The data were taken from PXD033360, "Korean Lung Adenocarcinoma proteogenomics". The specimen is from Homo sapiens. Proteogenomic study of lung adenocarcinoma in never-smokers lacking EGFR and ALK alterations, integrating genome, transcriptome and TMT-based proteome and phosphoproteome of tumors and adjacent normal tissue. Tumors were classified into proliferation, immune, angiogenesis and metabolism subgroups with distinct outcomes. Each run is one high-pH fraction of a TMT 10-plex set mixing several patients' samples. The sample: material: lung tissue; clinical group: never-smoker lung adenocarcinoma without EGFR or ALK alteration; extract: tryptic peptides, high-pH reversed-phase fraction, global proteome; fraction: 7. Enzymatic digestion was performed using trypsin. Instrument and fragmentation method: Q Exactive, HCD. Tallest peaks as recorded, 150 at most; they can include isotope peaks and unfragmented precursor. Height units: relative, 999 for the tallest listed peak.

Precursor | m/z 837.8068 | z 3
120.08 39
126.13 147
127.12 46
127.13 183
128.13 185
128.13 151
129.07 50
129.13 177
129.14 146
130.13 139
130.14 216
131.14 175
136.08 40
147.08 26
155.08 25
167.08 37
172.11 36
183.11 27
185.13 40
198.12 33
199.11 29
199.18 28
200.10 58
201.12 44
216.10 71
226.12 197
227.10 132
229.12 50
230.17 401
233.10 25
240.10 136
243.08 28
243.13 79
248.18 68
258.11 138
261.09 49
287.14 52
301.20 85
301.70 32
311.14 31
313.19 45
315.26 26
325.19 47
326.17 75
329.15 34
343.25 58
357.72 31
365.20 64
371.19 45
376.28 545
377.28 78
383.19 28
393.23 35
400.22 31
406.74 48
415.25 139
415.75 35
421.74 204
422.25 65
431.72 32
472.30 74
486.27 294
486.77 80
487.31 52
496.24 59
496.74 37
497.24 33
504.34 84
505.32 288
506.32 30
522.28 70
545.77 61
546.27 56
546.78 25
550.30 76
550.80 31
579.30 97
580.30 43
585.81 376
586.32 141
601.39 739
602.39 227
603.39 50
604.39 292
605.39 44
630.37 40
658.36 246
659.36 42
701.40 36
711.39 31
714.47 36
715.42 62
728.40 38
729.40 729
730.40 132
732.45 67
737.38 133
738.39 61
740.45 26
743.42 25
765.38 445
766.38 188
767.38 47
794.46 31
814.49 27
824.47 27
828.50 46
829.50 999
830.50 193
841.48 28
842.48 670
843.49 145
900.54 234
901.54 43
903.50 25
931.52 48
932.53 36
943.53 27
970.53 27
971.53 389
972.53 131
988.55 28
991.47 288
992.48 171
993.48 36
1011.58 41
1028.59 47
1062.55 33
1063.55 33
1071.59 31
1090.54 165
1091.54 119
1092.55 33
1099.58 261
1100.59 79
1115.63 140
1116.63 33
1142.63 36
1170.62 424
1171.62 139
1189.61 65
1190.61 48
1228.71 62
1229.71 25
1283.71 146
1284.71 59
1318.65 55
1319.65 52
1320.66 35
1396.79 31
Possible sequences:
1. (+229.16)-LEGEALEQAIISQAPQVEK(+229.16), secure, 99%
Theoretical neutral mass: 2510.3998 Da; Precursor error: -0.5 ppm; Cleavages seen: 17 of 18; Species: Homo sapiens; Precursor neutral mass: 2510.399 Da; Residues the ladder does not order: G3-E4
Peak identities: 376.28 (y1), 505.32 (y2), 604.39 (y3), 732.45 (y4), 829.50 (y5), 415.25 (y5²⁺), 900.54 (y6), 1028.59 (y7), 1115.63 (y8), 1228.71 (y9), 343.25 (b1), 472.30 (b2), 658.36 (b4), 729.40 (b5), 842.48 (b6), 971.53 (b7), 1099.58 (b8), 1170.62 (b9), 1283.71 (b10), 1396.79 (b11), 487.31 (y2-H2O), 715.42 (y4-NH3), 357.72 (y4-H2O²⁺), 406.74 (y5-NH3²⁺), 1011.58 (y7-NH3), 711.39 (b5-H2O), 824.47 (b6-H2O), 315.26 (a1), 630.37 (a4), 701.40 (a5), 814.49 (a6), 943.53 (a7), 1071.59 (a8), 1142.63 (a9), 172.11 (int. QA-CO), 183.11 (int. IS-H2O), 185.13 (int. AL), 198.12 (int. PQ-CO), 200.10 (int. QA), 201.12 (int. IS), 216.10 (int. SQ), 226.12 (int. PQ), 229.12 (int. VE), 240.10 (int. EQ-H2O), 243.13 (int. LE), 258.11 (int. EQ), 287.14 (int. SQA), 311.14 (int. EQA-H2O), 313.19 (int. QAI), 325.19 (int. PQV), 329.15 (int. EQA), 371.19 (int. LEQ), 400.22 (int. ISQA), 230.17 (intact tag), 126.13 (tag reporter), 127.12 (tag reporter), 127.13 (tag reporter), 128.13 (tag reporter), 128.13 (tag reporter), 129.13 (tag reporter), 129.14 (tag reporter), 130.13 (tag reporter), 130.14 (tag reporter), 131.14 (tag reporter), 377.28 (y1+i), 415.75 (y5²⁺+i), 506.32 (y2+i), 605.39 (y3+i), 659.36 (b4+i), 730.40 (b5+i), 830.50 (y5+i), 843.49 (b6+i), 901.54 (y6+i), 972.53 (b7+i), 1100.59 (b8+i), 1116.63 (y8+i), 1171.62 (b9+i), 1229.71 (y9+i), 1284.71 (b10+i)
Probably co-isolated: (+229.16)-YEGWPEVVEMEGC(+57.02)IPQK(+229.16), charge 3, m/z 837.09; its peaks: 504.34 (y2), 522.28 (b2), 579.30 (b3), 601.39 (y3), 714.47 (y4), 765.38 (b4), 931.52 (y6), 991.47 (b6), 1090.54 (b7), 1189.61 (b8), 1318.65 (b9)